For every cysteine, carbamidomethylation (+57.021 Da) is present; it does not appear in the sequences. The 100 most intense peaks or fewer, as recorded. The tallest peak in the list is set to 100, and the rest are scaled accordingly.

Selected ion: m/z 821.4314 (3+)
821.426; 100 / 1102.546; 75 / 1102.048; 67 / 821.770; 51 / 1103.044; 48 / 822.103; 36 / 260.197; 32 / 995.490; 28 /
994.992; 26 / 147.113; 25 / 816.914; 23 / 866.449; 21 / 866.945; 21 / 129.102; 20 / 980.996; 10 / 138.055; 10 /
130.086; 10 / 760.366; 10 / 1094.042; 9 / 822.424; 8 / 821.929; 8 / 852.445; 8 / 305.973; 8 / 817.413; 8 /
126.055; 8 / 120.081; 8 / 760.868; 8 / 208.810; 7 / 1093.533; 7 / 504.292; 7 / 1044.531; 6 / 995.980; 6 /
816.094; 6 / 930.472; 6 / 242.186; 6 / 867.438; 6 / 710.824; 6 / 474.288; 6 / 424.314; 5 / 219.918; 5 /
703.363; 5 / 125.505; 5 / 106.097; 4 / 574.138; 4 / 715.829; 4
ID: RAYIPNFESGRNNLVQEVDLK 0.99
Calculated monoisotopic mass: 2461.2714 Da
Matched intensity: 74%
Cleavages seen: 10 of 20
Protein match: Low-density lipoprotein receptor-related protein 2 (LRP2, P98164)
Labelled peaks:
120.081 → Imm-F
129.102 → y1-H2O
130.086 → y1-NH3
147.113 → y1
242.186 → y2-H2O
260.197 → y2
474.288 → y4
504.292 → b4
703.363 → b12^2
760.366 → b13^2
760.868 → b13^2 13C
816.914 → b14^2
817.413 → b14^2 13C
821.426 → p^3
866.449 → b15^2
866.945 → b15^2 13C
930.472 → b16^2
994.992 → b17^2
995.490 → b17^2 13C
1044.531 → b18^2
1093.533 → b19-NH3^2
1094.042 → b19-NH3^2 13C
1102.048 → b19^2
1102.546 → b19^2 13C
1103.044 → b19^2 13C2

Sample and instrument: Organism: Homo sapiens. Recorded for this sample: run type: fraction series; material: kidney cortex biopsy, pooled; fraction: gel slice 01. The peptides result from digestion with trypsin. Which instrument? Q Exactive HF.